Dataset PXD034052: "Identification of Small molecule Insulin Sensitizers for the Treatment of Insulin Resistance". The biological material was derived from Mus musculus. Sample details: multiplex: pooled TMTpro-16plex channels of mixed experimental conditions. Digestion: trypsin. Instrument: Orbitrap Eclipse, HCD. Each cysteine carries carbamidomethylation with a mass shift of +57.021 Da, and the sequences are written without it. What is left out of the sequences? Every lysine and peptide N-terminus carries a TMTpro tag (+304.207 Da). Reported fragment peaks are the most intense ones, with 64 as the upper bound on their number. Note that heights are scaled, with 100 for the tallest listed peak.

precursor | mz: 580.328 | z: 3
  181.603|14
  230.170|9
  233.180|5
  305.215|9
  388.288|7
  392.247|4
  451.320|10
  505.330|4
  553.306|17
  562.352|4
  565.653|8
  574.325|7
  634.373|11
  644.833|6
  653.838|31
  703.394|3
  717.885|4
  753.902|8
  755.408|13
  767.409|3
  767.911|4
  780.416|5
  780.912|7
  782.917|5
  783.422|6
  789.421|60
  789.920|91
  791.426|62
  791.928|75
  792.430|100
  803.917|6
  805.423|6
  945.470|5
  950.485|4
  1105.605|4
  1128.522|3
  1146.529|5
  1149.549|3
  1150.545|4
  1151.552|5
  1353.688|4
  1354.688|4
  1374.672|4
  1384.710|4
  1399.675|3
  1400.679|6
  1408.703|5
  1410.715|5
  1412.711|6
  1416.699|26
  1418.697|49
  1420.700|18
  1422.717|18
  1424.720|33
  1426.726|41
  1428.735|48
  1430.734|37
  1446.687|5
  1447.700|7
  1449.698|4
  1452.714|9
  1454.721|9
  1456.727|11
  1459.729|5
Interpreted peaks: none made
Matches: none found
Neutral mass: 1737.962 Da